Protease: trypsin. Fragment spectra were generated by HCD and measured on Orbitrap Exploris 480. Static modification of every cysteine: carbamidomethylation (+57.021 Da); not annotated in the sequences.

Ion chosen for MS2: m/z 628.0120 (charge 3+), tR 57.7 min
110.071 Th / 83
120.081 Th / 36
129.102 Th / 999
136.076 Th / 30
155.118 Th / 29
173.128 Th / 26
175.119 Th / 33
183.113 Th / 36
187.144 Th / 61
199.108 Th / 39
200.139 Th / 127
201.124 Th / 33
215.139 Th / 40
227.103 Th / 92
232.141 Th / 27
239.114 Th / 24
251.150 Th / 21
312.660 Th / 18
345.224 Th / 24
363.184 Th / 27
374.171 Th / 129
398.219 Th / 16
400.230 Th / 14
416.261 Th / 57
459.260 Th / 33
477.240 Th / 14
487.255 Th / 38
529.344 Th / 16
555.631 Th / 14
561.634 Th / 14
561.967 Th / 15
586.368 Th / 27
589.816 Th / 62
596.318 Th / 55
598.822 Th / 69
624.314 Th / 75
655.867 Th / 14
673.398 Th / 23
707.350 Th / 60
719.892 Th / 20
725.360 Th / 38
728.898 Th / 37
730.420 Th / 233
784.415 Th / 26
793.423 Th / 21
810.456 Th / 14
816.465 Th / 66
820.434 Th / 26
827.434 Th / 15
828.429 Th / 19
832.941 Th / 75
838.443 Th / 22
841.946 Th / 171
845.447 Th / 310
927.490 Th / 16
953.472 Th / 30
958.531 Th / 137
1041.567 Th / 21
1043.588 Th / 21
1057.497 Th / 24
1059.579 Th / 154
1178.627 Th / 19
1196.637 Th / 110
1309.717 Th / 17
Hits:
#1 AKPEFLHTLN[+0.9840]GSGLAIGR (prob. 0.99)
Mods: deamidation on N10
Cleavages seen: 16 of 17
Measured neutral mass: 1881.014 Da
Annotated peaks: 110.071 [imm H] | 120.081 [imm F] | 175.119 [y1] | 183.113 [b2-NH3] | 187.144 [TL-CO internal] | 199.108 [PE-CO internal] | 200.139 [b2] | 215.139 [TL internal] | 227.103 [PE internal] | 232.141 [y2] | 239.114 [HT internal] | 251.150 [LH internal] | 345.224 [y3] | 374.171 [PEF internal] | 398.219 [FLH internal] | 416.261 [y4] | 487.255 [PEFL internal] | 529.344 [y5] | 561.634 [y16^3] | 561.967 [y16^3 iso1] | 586.368 [y6] | 589.816 [y12-H2O^2] | 598.822 [y12^2] | 624.314 [PEFLH internal] | 673.398 [y7] | 719.892 [y14-H2O^2] | 725.360 [PEFLHT internal] | 728.898 [y14^2] | 730.420 [y8] | 784.415 [y15-H2O^2] | 793.423 [y15^2] | 827.434 [y9-H2O] | 832.941 [y16-H2O^2] | 841.946 [y16^2] | 845.447 [y9] | 958.531 [y10] | 1041.567 [y11-H2O] | 1059.579 [y11] | 1178.627 [y12-H2O] | 1196.637 [y12] | 1309.717 [y13]